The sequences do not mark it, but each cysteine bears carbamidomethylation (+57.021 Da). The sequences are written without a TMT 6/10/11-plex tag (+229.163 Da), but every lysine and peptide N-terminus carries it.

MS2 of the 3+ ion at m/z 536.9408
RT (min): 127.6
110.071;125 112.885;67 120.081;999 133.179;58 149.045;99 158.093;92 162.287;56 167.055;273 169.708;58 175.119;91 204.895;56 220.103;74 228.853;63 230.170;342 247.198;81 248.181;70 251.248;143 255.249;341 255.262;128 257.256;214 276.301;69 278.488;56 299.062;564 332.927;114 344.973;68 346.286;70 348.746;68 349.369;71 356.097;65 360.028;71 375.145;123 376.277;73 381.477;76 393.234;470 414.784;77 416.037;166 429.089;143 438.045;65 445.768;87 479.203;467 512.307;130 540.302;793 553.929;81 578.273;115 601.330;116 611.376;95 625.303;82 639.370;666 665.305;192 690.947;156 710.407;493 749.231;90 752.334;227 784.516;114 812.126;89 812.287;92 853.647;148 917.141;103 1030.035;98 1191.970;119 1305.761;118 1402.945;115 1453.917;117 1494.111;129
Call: YFVAFSSVSCGR 99%
Elemental formula: C70[13C]4H110N17[15N]O20S
Monoisotopic mass: 1607.7969 Da
Mass error: +2.3 ppm
Backbone bonds with an ion: 9 of 11
Protein match: Fatty acid synthase (A0A3Q2DDZ3)
Location: 37-48
Observed mass: 1607.801 Da
What each peak is: 120.081 [imm F], 158.093 [y1-NH3+], 175.119 [y1+], 230.170 [tag ion], 375.145 [y3-NH3+], 393.234 [b1+], 479.203 [y4+], 512.307 [a2+], 540.302 [b2+], 578.273 [y5+], 611.376 [a3+], 639.370 [b3+], 665.305 [y6+], 710.407 [b4+], 752.334 [y7+]

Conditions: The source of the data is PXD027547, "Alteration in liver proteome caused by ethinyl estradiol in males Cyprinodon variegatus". Species sampled: Cyprinodon variegatus. Sample details: run type: fraction series; material: liver; sex: male; TMT mix: 5 ethinyl estradiol 100 ng/L pools and 5 solvent control (DMSO) pools; time: 7 days exposure. For digestion, trypsin was used. Tandem mass spectra were obtained on LTQ Orbitrap Elite.